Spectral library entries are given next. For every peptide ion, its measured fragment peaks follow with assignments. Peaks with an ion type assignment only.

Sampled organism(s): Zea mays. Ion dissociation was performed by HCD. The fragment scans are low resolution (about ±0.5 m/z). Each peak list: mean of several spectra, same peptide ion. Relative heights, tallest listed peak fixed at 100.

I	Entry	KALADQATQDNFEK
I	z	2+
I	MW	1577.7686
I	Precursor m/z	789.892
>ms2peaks
ion at 120.1, 28.5 F immonium
ion at 129.0, 100.0 y(1)-H2O
ion at 147.0, 35.1 y(1)
ion at 200.2, 18.5 b(2)
ion at 258.1, 29.4 y(2)-H2O
ion at 276.2, 17.1 y(2)
ion at 313.2, 23.7 b(3)
ion at 367.2, 11.1 b(4)-NH3
ion at 384.2, 25.7 b(4)
ion at 385.2, 8.9 b(4)+i
ion at 423.2, 16.9 y(3)
ion at 471.2, 12.4 a(5)
ion at 481.2, 8.2 b(5)-H2O
ion at 537.2, 31.8 y(4)
ion at 538.2, 11.8 y(4)+i
ion at 627.3, 12.5 b(6)
ion at 652.3, 38.5 y(5)
ion at 653.2, 10.3 y(5)+i
ion at 763.3, 13.3 y(6)-NH3
ion at 780.4, 15.1 y(6)
ion at 881.3, 36.3 y(7)
ion at 882.3, 17.8 y(7)+i
ion at 952.4, 26.3 y(8)
ion at 1042.4, 18.0 b(10)
ion at 1043.4, 9.7 b(10)+i
ion at 1063.4, 22.6 y(9)-NH3
ion at 1064.3, 10.6 y(9)-NH3+i
ion at 1080.5, 23.4 y(9)
ion at 1081.5, 10.3 y(9)+i
ion at 1156.6, 13.7 b(11)
ion at 1157.5, 10.4 b(11)+i
ion at 1195.4, 31.0 y(10)
ion at 1196.5, 18.3 y(10)+i
ion at 1266.5, 32.3 y(11)
ion at 1267.5, 21.4 y(11)+i
ion at 1379.6, 16.2 y(12)
ion at 1450.7, 12.1 y(13)
ion at 1451.7, 11.3 y(13)+i
$$$$
Conf.: 99%

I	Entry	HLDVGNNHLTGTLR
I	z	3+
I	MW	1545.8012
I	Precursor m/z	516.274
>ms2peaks
ion at 157.1, 13.1 y(1)-H2O
ion at 175.2, 26.7 y(1)
ion at 223.2, 44.8 a(2)
ion at 251.2, 44.5 b(2)
ion at 288.3, 6.7 y(2)
ion at 348.2, 12.2 b(3)-H2O
ion at 366.3, 12.5 b(3)
ion at 389.3, 5.2 y(3)
ion at 399.3, 11.9 y(7)(2+)
ion at 444.4, 25.8 b(8)(2+)
ion at 446.4, 21.5 y(4)
ion at 447.4, 8.1 y(4)+i
ion at 456.2, 5.4 y(8)(2+)
ion at 465.3, 8.5 b(4)
ion at 522.5, 6.0 b(5)
ion at 529.4, 5.6 y(5)-H2O
ion at 541.9, 18.3 y(10)(2+)
ion at 547.4, 100.0 y(5)
ion at 548.4, 17.8 y(5)+i
ion at 591.6, 21.5 y(11)(2+)
ion at 636.4, 12.1 b(6)
ion at 649.0, 27.6 y(12)(2+)
ion at 660.5, 68.3 y(6)
ion at 661.5, 13.1 y(6)+i
ion at 705.5, 19.1 y(13)(2+)
ion at 732.4, 7.3 b(7)-H2O
ion at 733.4, 10.4 b(7)-NH3
ion at 750.4, 40.3 b(7)
ion at 751.4, 11.6 b(7)+i
ion at 797.6, 15.0 y(7)
ion at 798.4, 5.4 y(7)+i
ion at 911.6, 6.1 y(8)
ion at 1082.6, 8.7 y(10)
$$$$
Conf.: 99%